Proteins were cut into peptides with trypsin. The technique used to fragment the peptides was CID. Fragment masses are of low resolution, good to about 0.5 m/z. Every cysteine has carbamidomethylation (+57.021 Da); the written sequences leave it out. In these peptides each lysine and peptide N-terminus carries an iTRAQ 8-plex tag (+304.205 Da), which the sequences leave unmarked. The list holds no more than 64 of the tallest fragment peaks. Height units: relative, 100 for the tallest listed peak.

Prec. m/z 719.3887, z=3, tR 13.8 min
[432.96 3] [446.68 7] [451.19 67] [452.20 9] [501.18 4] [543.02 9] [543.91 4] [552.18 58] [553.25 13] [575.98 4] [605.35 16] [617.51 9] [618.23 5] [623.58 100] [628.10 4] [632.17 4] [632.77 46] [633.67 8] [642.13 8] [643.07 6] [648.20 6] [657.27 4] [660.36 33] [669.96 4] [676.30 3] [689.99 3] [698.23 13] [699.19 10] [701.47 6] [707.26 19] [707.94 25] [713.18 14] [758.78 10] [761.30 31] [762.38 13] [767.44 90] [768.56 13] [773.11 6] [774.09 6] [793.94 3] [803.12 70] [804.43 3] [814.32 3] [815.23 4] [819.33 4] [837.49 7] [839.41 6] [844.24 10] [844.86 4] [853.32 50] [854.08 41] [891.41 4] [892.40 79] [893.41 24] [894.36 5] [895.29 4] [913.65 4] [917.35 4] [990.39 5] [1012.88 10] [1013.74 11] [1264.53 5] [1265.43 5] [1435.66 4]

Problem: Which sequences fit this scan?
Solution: QASGIMPSNEDVATK
Confidence: 99%

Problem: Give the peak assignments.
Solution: 451.19 y1, 452.20 y1 isotope, 552.18 y2, 553.25 y2 isotope, 605.35 y3-H2O, 632.77 y9++, 648.20 b4, 660.36 b10++, 698.23 y10++, 713.18 p-H2O+++, 758.78 b12-H2O++ or b12-NH3++, 761.30 b5, 762.38 b5 isotope, 767.44 b12++, 793.94 b13-H2O++, 803.12 b13++, 819.33 y5-H2O, 837.49 y5, 844.24 b14-H2O++, 853.32 b14++, 892.40 b6, 893.41 b6 isotope, 1264.53 y9, 1265.43 y9 isotope

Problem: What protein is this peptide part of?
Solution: Nascent polypeptide-associated complex subunit alpha (EGD2, P38879), residues 86 to 100.